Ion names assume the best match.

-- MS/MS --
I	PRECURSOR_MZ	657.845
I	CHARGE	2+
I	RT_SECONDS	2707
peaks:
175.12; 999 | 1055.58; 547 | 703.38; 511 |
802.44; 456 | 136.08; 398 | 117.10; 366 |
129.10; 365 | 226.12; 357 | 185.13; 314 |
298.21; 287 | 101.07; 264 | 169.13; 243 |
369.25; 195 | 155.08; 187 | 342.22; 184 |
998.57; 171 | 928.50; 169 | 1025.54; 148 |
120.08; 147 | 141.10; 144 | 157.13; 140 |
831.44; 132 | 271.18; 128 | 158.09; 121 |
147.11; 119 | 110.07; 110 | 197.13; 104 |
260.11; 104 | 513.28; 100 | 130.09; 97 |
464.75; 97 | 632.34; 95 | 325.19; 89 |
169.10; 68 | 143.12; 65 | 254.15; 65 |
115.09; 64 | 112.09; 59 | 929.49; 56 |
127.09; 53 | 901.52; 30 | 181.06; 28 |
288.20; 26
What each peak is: 175.12 y_1, 1055.58 y_10, 703.38 y_6, 802.44 y_7, 998.57 y_9, 158.09 y_1-NH3, 260.11 b_2, 632.34 y_5, 254.15 int GPV, 112.09 imm(R-NH3), 901.52 y_8
First choice: VC[+57.0215]GPVVANTLER [99%]
Molecular formula: C55H95N17O18S; Monoisotopic mass: 1313.6762 Da; Matched intensity: 38%; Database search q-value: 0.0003; Residues whose order the peaks leave open: V1-C2, N8-E11

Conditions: The sample was obtained from Arabidopsis thaliana. Recorded for this sample: strain: Col-0; material: roots; treatment: naphthyl acetic acid; dose: 5 µM; time: 3 days after treatment (17 days growth); medium: 0.3x Murashige and Skoog, 1% sucrose, liquid; extract: anti-GFP co-immunoprecipitation of crosslinked microsomes. The protease here was trypsin. Analysis was carried out on Q Exactive.